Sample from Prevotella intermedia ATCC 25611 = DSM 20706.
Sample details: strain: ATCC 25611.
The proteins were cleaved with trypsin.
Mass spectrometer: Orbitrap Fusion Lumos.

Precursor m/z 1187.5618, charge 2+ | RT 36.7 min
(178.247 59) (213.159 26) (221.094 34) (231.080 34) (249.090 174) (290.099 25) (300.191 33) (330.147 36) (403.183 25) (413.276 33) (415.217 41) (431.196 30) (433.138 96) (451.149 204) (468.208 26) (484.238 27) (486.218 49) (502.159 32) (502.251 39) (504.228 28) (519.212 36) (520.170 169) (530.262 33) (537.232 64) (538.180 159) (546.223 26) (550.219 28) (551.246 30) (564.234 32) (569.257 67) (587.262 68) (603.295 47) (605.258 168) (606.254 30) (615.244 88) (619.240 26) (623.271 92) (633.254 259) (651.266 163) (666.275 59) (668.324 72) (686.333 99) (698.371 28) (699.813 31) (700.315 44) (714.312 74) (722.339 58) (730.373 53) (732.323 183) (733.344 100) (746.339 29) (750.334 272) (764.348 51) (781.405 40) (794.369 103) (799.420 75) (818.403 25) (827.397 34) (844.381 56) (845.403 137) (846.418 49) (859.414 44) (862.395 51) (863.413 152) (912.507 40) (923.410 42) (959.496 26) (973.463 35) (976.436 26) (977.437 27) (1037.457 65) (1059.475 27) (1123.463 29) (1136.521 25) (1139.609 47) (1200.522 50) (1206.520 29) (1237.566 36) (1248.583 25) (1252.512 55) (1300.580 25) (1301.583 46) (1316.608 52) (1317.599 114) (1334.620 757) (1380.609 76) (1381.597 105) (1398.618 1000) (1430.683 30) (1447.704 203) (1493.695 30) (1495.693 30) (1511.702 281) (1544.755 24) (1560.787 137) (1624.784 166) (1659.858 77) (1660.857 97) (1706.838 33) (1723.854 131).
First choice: M[+15.9949]TSDSIVIIPTYNEKENM[+15.9949]EK [99%]
Modifications: oxidation on M1 and oxidation on M18
Molecular formula: C100H164N24O38S2
Calculated mass: 2373.1080 Da
Mass error: +0.4 ppm
Explained intensity: 77%
Bond coverage: 13 of 19
Observed mass: 2373.109 Da
Residues whose order the peaks leave open: M1-T2, S3-D4, P10-T11, N17-K20
Ions assigned:
537.232	y(4)
666.275	y(5) +E
794.369	y(6) +K
923.410	y(7) +E
1037.457	y(8) +N
1200.522	y(9) +Y
1398.618	y(11) +PT
699.813	y(11) 2+
1511.702	y(12) +I
1624.784	y(13) +I
1723.854	y(14) +V
249.090	b(2) +M[+15.9949]T
451.149	b(4) +SD
538.180	b(5) +S
651.266	b(6) +I
750.334	b(7) +V
863.413	b(8) +I
730.373	y(6)-CH4SO
859.414	y(7)-CH4SO
973.463	y(8)-CH4SO
1136.521	y(9)-CH4SO
1237.566	y(10)-CH4SO
1334.620	y(11)-CH4SO
1380.609	y(11)-H2O
1381.597	y(11)-NH3
1447.704	y(12)-CH4SO
1493.695	y(12)-H2O
1560.787	y(13)-CH4SO
1659.858	y(14)-CH4SO
1706.838	y(14)-NH3
231.080	b(2)-H2O
433.138	b(4)-H2O
520.170	b(5)-H2O
587.262	b(6)-CH4SO
633.254	b(6)-H2O
686.333	b(7)-CH4SO
732.323	b(7)-H2O
799.420	b(8)-CH4SO
845.403	b(8)-H2O
912.507	b(9)-CH4SO
846.418	b(15)-NH3 2+
221.094	a(2)
623.271	a(6)
722.339	a(7)
213.159	internal IV
290.099	internal SDS
300.191	internal SIV
403.183	internal SDSI
413.276	internal SIVI
415.217	internal DSIV
605.258	internal PTYNE
700.315	y(11) 2+ isotope
1660.857	y(14)-CH4SO isotope